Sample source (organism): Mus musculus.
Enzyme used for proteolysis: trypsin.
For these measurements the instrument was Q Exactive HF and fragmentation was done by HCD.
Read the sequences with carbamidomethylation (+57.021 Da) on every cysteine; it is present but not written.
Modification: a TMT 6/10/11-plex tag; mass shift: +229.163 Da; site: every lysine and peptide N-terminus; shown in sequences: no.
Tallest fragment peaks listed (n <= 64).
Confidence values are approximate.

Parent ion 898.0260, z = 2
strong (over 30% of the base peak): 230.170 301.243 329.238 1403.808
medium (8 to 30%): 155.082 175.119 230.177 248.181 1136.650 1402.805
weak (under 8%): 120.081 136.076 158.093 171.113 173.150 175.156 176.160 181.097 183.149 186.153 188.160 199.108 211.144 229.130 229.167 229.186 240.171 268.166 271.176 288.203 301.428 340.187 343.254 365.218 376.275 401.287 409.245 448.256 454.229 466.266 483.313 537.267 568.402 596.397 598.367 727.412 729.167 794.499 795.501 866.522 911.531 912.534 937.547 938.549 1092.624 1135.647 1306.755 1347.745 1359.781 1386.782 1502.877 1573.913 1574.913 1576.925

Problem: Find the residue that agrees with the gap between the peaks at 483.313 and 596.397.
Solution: Gap: 113.084 | Match: leucine or isoleucine (L/I) | Residue mass: 113.084

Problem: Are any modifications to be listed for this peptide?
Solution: Yes, the peptide carries oxidation on M11.

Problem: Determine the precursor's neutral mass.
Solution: Applying (m/z − 1.00728) × 2 yields 1794.037 Da.

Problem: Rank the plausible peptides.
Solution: VPGLPTPIENM(ox)ILR 99%

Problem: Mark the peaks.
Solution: 158.093 -> y1-NH3, 175.119 -> y1, 230.170 -> tag ion, 268.166 -> internal-PGL, 271.176 -> y2-NH3, 288.203 -> y2, 301.243 -> a1, 329.238 -> b1, 340.187 -> internal-PIE, 365.218 -> internal-PGLP, 401.287 -> y3, 409.245 -> internal-LPTP, 454.229 -> internal-PIEN, 466.266 -> internal-PGLPT, 483.313 -> b3, 568.402 -> a4, 596.397 -> b4, 598.367 -> y5-CH4SO, 727.412 -> y6-CH4SO, 794.499 -> b6, 937.547 -> y8-CH4SO, 1135.647 -> y10-CH4SO, 1402.805 -> y13-CH4SO